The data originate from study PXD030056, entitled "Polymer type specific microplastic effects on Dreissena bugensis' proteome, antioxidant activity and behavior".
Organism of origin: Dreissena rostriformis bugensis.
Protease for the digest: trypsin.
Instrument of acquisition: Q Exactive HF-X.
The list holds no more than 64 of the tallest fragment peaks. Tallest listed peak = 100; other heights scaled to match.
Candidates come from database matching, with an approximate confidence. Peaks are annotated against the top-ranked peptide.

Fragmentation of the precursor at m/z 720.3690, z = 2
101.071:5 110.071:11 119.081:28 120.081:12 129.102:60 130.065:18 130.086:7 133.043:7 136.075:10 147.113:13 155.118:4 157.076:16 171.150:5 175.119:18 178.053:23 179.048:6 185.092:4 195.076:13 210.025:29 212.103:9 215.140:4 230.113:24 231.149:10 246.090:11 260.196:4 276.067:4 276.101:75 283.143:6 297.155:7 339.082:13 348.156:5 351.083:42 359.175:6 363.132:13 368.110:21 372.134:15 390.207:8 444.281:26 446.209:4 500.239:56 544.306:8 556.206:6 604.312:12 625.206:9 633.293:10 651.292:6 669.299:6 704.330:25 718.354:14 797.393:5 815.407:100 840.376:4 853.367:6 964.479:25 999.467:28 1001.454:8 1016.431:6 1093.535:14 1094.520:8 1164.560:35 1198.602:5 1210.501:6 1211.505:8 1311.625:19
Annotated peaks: 101.071 is imm Q | 120.081 is imm F | 175.119 is y1 | 390.207 is y3 | 633.293 is y5 | 704.330 is y6 | 964.479 is y8 | 1093.535 is y9 | 1164.560 is y10 | 1311.625 is y11
First choice: KFAEFLANESQR - 99%
Mods: none
Monoisotopic mass: 1438.7205 Da
Bond coverage: 8 of 11
Measured neutral mass: 1438.723 Da
Order not shown by the fragments: F5-L6, N8-E9, S10-Q11